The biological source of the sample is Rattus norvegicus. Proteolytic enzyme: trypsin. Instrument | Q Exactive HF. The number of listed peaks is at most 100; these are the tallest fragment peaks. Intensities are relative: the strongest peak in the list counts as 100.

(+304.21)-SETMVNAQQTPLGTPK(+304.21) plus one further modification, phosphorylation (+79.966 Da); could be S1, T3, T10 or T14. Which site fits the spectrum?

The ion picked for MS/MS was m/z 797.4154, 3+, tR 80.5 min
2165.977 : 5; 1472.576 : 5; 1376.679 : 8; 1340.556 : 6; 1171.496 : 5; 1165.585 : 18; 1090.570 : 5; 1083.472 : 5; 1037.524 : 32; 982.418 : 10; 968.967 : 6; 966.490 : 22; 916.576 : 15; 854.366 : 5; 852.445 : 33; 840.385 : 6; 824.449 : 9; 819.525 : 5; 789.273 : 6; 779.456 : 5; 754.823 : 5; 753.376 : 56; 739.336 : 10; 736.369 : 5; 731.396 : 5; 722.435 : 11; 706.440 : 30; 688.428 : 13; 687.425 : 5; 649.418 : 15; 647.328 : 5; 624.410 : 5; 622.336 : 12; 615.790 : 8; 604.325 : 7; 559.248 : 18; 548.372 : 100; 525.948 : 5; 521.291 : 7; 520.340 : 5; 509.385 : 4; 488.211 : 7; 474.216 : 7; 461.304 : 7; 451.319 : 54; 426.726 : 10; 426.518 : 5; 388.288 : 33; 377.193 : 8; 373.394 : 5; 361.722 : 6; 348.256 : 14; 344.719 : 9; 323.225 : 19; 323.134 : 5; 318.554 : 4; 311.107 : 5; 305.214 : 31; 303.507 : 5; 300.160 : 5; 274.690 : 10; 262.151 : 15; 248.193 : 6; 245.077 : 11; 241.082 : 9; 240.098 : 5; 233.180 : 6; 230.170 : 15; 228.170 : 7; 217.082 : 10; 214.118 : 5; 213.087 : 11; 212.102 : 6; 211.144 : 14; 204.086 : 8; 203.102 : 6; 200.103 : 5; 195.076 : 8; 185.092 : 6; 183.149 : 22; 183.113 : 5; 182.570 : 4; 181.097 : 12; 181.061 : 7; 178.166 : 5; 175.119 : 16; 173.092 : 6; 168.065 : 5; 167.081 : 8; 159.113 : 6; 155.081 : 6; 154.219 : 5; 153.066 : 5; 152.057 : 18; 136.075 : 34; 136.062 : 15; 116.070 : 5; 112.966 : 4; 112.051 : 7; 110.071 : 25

The site of modification is T10; the peptide is (+304.21)-SETMVNAQQT(+79.97)PLGTPK(+304.21). A modification at T10 accounts for y3 at 649.418, y4 at 706.440 and y6 at 916.576, whereas one at T14 does not. Checked against b4 at 753.376, b5 at 852.445 and b7 at 1037.524: T10 fits, no fit for T3. Compatible with b4 at 753.376, b5 at 852.445 and b7 at 1037.524: T10. Not compatible: S1.

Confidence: very strong, 99%
What each peak is:
451.319 → y1
548.372 → y2
274.690 → y2²⁺
649.418 → y3
706.440 → y4
819.525 → y5
916.576 → y6
521.291 → b2
622.336 → b3
753.376 → b4
852.445 → b5
966.490 → b6
1037.524 → b7
1165.585 → b8
688.428 → y4-H2O
344.719 → y4-H2O²⁺
604.325 → b3-H2O
1376.679 → b10-H3PO4
824.449 → a5
305.214 → tag ion